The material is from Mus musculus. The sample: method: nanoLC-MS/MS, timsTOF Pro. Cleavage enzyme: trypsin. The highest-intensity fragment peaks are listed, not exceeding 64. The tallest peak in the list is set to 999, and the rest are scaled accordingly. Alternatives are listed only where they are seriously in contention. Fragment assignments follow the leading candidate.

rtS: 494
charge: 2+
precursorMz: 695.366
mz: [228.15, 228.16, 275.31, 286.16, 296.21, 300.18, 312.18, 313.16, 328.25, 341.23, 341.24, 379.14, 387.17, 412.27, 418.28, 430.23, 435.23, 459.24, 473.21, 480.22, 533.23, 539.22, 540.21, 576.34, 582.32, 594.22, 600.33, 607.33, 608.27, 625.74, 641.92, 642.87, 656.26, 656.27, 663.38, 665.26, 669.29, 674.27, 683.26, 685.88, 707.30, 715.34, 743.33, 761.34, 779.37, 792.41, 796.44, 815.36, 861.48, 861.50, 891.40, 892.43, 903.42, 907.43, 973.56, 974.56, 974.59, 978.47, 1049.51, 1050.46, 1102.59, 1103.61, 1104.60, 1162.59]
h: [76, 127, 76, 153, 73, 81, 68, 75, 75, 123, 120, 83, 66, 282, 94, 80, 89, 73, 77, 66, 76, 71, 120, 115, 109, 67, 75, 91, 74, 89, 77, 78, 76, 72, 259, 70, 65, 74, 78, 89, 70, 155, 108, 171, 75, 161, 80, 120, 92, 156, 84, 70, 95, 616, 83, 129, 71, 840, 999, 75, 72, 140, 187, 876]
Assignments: {"y3 +WQF": 480.22, "y4 +Q": 608.27, "y7 +LAD": 907.43, "y8 +A": 978.47, "y9 +A": 1049.51, "y10 +L": 1162.59, "b2 +AR": 228.15, "b3 +L": 341.23, "b4 +A": 412.27}
Interpretation: ARLAALADQWQF
Probability correct: 70%